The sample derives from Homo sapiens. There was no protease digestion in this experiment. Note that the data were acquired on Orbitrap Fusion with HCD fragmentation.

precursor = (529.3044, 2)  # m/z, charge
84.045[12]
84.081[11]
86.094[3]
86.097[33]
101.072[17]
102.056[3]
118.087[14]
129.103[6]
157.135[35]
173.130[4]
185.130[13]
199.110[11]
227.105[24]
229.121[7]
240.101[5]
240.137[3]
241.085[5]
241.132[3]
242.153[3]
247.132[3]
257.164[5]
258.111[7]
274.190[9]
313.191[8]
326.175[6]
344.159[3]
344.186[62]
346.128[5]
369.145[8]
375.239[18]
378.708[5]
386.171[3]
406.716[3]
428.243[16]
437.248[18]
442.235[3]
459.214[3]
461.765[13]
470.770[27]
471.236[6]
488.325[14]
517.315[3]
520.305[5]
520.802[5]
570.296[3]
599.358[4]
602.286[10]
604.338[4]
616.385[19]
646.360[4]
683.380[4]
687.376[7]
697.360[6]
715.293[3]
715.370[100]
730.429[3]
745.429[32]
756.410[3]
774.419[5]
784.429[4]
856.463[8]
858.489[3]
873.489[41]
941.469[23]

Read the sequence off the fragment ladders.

Precursor neutral mass is 1056.594 Da (m/z 529.3044, charge state 2+).

y series, reading in from the C-terminus, initial value water plus a proton (19.018):
y1 118.087: +99.069 = V
y2 274.190: +156.103 = R
y3 375.239: +101.049 = T
y4 488.325: +113.086 = L/I
y5 616.385: +128.060 = Q
y6 745.429: +129.044 = E
y7 873.489: +128.060 = Q
Last y -> MH+ (whole peptide): 184.11 = a gap that may be A + L/I (this step gives no order)

b series, read from the N-terminus, starting from a proton (1.007):
b2 185.130: +184.123 = a gap that may be A + L/I (this step gives no order)
b3 313.191: +128.061 = Q
b4 442.235: +129.044 = E
b5 570.296: +128.061 = Q
b6 683.380: +113.084 = L/I
b7 784.429: +101.049 = T
Last b -> MH+ - H2O (whole peptide): 255.16 = a gap that may be R + V (this step gives no order)

Partial sequence: [184.123 Da]QEQLTRV. Leu and Ile weigh the same, so both are written L.

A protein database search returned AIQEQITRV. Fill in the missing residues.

The gap of 184.123 is AI, calculated 184.121.
Total: 1056.593 Da calculated, 1056.594 Da from the precursor.

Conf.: 0.99
Fragment matches:
y1: 118.087
y2: 274.190
y3: 375.239
y4: 488.325
y5: 616.385
y6: 745.429
y7: 873.489
y7++: 437.248
b2: 185.130
b3: 313.191
b4: 442.235
b5: 570.296
b6: 683.380
b7: 784.429
b8++: 470.770
y2-NH3: 257.164
y5-NH3: 599.358
y7-NH3: 856.463
y7-H2O++: 428.243
b8-H2O++: 461.765
a2: 157.135
prec-H2O++: 520.305
prec-NH3++: 520.802
internal-QE-H2O: 240.101
internal-IQ: 242.153
internal-QE: 258.111
internal-QEQ: 386.171
imm E-H2O: 84.045
imm L/I: 86.097
imm Q: 101.072
imm E: 102.056
Further peaks fit a co-eluting peptide: KQSEEIPEV (2+), giving y2 247.132, y3 344.186, b5 602.286, b6 715.370, b8 941.469